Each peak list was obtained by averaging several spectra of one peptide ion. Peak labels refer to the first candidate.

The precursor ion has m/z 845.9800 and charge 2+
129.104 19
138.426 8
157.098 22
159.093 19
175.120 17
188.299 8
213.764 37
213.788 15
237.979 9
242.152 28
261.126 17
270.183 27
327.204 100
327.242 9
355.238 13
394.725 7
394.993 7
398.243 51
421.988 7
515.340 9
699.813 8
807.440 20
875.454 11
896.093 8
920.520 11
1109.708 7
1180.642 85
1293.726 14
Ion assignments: 175.120 = y1, 515.340 = y4, 807.440 = y6, 920.520 = y7, 1180.642 = y9, 1293.726 = y10, 157.098 = b1, 270.183 = b2, 327.204 = b3, 398.243 = b4, 129.104 = a1, 242.152 = internal-IGA, 261.126 = internal-PY, 355.238 = internal-IGAL
Peptide: [Carbamyl]-IIGALPYLYEINLR, probability 99%
Modified residues: carbamylation on the N-terminus
Formula: C80H127N19O21
Theoretical neutral mass: 1689.9454 Da
Explained intensity: 73%
Protein match: CDP-diacylglycerol--serine O-phosphatidyltransferase PssA (pssA, P23830)
Residues: 316-329
Organism: Escherichia coli
Order taken from the database: P6-Y7, Y9-E10, I11-L13

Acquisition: This sample is of Escherichia coli origin. The method of fragmentation was HCD.